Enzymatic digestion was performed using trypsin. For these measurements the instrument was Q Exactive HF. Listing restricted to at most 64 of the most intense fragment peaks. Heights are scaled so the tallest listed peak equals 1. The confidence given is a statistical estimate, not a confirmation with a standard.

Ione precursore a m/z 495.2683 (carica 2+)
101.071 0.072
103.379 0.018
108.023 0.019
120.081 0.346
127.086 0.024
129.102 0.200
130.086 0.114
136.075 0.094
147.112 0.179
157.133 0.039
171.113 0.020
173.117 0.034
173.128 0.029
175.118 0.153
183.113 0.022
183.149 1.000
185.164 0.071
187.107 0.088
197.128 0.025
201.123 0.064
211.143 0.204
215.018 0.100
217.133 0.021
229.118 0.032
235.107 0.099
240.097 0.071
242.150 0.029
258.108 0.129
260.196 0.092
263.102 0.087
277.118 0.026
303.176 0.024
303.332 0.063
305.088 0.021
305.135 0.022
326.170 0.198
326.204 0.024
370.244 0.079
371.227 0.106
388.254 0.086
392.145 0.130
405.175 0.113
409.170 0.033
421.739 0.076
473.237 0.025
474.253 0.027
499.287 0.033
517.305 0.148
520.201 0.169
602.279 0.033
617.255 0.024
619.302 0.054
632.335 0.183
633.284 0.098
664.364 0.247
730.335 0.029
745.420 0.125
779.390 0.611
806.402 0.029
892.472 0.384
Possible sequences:
1. PLDFEQIK 99%
Modified residues: none; Calculated mass: 988.5229 Da; Cleavages seen: 7 of 7; Species: Stylophora pistillata; Precursor neutral mass: 988.522 Da; Stretches of unproven order: none
Matched peaks:
101.071 0.072 (Q immonium)
103.379 0.018 (?)
108.023 0.019 (?)
120.081 0.346 (F immonium)
127.086 0.024 (?)
129.102 0.200 (y1-H2O)
130.086 0.114 (y1-NH3)
136.075 0.094 (?)
147.112 0.179 (y1)
157.133 0.039 (?)
171.113 0.020 (?)
173.117 0.034 (?)
173.128 0.029 (?)
175.118 0.153 (?)
183.113 0.022 (?)
183.149 1.000 (a2)
185.164 0.071 (?)
187.107 0.088 (?)
197.128 0.025 (?)
201.123 0.064 (LD-CO internal)
211.143 0.204 (b2)
215.018 0.100 (?)
217.133 0.021 (?)
229.118 0.032 (LD internal)
235.107 0.099 (DF-CO internal)
240.097 0.071 (EQ-H2O internal)
242.150 0.029 (QI internal)
258.108 0.129 (EQ internal)
260.196 0.092 (y2)
263.102 0.087 (DF internal)
277.118 0.026 (FE internal)
303.176 0.024 (?)
303.332 0.063 (?)
305.088 0.021 (?)
305.135 0.022 (?)
326.170 0.198 (b3)
326.204 0.024 (?)
370.244 0.079 (y3-H2O)
371.227 0.106 (y3-NH3)
388.254 0.086 (y3)
392.145 0.130 (DFE internal)
405.175 0.113 (FEQ internal)
409.170 0.033 (?)
421.739 0.076 (?)
473.237 0.025 (b4)
474.253 0.027 (?)
499.287 0.033 (y4-H2O)
517.305 0.148 (?)
520.201 0.169 (DFEQ internal)
602.279 0.033 (b5)
617.255 0.024 (?)
619.302 0.054 (?)
632.335 0.183 (?)
633.284 0.098 (?)
664.364 0.247 (y5)
730.335 0.029 (b6)
745.420 0.125 (?)
779.390 0.611 (y6)
806.402 0.029 (?)
892.472 0.384 (y7)